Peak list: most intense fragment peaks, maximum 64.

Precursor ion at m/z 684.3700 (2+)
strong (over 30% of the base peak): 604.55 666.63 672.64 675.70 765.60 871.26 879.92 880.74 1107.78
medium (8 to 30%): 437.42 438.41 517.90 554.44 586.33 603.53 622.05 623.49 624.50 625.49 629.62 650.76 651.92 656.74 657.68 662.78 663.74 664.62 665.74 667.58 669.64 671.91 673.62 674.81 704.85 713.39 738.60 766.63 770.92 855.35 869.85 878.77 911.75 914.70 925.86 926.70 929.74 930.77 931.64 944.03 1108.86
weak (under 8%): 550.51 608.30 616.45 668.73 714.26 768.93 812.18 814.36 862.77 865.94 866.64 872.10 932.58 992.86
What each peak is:
437.42: y3
550.51: y4
664.62: y5
765.60: y6
878.77: y7
992.86: y8
1107.78: y9
554.44: y9++
603.53: b5
931.64: b8
914.70: b8-NH3
675.70: precursor-H2O++
766.63: y6 13C
932.58: b8 13C
1108.86: y9 13C
Sequence: FIDNLTNIYVR - secure, 99%
Modifications: none
Matched intensity: 27%
Bonds covered: 7 of 10
Neutral mass: 1366.725 Da
Order taken from the database: F1-I2, Y9-R11

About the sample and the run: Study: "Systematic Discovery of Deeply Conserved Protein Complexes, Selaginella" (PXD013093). In terms of species, the sample is from Selaginella moellendorffii. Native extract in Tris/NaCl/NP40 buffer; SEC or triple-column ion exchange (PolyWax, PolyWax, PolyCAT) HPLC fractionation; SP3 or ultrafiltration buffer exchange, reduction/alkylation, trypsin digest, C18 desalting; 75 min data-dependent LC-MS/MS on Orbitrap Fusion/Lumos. Experimental condition: run type: fraction series; material: green tissue; extract: native protein extract, size exclusion chromatography; fraction: SEC fraction 04. The protease here was trypsin. Spectra were acquired on Orbitrap Fusion Lumos. Fragments were measured at unit resolution, so match them within 0.5 m/z.